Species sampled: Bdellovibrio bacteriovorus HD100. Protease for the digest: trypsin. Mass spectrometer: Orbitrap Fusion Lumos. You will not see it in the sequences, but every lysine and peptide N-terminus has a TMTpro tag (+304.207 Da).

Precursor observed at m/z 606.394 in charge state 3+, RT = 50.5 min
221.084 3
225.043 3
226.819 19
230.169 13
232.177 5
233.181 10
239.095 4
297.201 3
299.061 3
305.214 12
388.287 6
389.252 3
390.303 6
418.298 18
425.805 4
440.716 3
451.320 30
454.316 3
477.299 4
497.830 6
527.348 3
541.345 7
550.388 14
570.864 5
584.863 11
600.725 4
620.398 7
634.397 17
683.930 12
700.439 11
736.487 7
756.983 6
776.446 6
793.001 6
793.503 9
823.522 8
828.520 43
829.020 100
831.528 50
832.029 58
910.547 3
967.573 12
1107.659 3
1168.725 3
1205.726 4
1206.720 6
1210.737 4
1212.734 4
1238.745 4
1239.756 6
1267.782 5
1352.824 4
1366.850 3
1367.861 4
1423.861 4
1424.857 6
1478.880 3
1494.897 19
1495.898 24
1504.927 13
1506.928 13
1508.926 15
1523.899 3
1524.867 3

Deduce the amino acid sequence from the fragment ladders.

The uncharged mass of the precursor at m/z 606.394 (3+) is 1816.160 Da.

For the y series, read from the C-terminus and start from water plus a proton (19.018):
y1 451.320: +432.302 = K(+304.21)
y2 550.388: +99.068 = V
y 736.487: +186.099 = possibly W, or S + V
y 823.522: +87.035 = S
y 910.547: +87.025 = S
y 967.573: +57.026 = G
From the last y ion up to MH+: 849.59 = possibly K(+304.21) + L/I, after taking off the terminal +304.21

b series read N-terminus first; origin at a proton (1.007):
b1 418.298: +417.291 = L/I with the terminal +304.21
b 1168.725: +750.427 = a gap that this step does not resolve
b 1267.782: +99.057 = V
b 1366.850: +99.068 = V
(MH+ - H2O) less the final b ion: 432.31 = K(+304.21)

Joining the ladders at b 418.298 and y 967.573: 432.30 = K(+304.21)
Joining the ladders at b 1168.725 and y 736.487: 87.04 = S

The spectrum matches IKGSSSVVK, whose calculated mass is 1816.160 Da. The mass differences alone cannot distinguish L from I.

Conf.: confident, 99%
Matched peaks: [(451.320, "y1"), (550.388, "y2"), (736.487, "y4"), (823.522, "y5"), (910.547, "y6"), (967.573, "y7"), (700.439, "y8++"), (418.298, "b1"), (425.805, "b2++"), (454.316, "b3++"), (497.830, "b4++"), (541.345, "b5++"), (1168.725, "b6"), (584.863, "b6++"), (1267.782, "b7"), (634.397, "b7++"), (1366.850, "b8"), (683.930, "b8++"), (390.303, "a1"), (600.725, "p-NH3+++"), (305.214, "intact tag"), (1367.861, "b8 isotope")]